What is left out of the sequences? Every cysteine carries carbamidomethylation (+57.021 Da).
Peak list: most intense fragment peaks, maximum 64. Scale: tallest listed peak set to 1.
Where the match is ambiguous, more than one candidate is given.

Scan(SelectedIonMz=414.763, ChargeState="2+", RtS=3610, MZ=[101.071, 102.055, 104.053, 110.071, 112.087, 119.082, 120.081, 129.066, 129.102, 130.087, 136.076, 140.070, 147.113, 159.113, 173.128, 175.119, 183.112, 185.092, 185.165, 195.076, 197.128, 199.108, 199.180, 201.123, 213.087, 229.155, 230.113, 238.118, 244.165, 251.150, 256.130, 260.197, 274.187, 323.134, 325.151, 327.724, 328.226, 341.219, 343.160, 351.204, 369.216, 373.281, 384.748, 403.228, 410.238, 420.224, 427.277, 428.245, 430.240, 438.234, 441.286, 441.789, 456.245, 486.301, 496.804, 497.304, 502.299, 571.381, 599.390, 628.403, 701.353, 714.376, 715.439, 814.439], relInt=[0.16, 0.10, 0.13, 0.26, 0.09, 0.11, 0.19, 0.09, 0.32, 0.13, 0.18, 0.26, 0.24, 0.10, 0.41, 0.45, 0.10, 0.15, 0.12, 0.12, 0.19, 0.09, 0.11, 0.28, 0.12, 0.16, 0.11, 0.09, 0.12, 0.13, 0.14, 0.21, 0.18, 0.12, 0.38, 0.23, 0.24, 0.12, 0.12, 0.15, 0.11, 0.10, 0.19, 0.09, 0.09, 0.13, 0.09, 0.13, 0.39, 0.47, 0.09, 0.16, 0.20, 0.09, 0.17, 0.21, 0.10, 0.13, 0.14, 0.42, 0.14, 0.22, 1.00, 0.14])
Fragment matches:
y1-18: 129.102
y1-17: 130.087
y1: 147.113
a2: 173.128
b2-18: 183.112
b2: 201.123
y4-17^2: 229.155
int. GPT-18: 238.118
int. GPT: 256.130
y2: 260.197
int. TII: 328.226
int. SGPT: 343.160
int. GPTI: 369.216
y3: 373.281
b5-18: 438.234
b5: 456.245
y5: 571.381
y6: 628.403
y7: 715.439
Proposed peptides:
1. ISGPTIIK (0.99)
Chemical formula: C38H69N9O11; Cleavages seen: 6 of 7; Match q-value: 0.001; Source protein: Vitellogenin domain-containing protein (DPMN_026668, A0A9D4LTV2); Position in protein: 166-173; Neutral mass: 827.511 Da

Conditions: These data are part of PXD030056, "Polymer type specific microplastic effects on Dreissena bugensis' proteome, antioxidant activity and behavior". The biological source of the sample is Dreissena rostriformis bugensis. Sample conditions: material: digestive gland. Proteins were cut into peptides with trypsin. Tandem mass spectra were obtained on Q Exactive HF-X.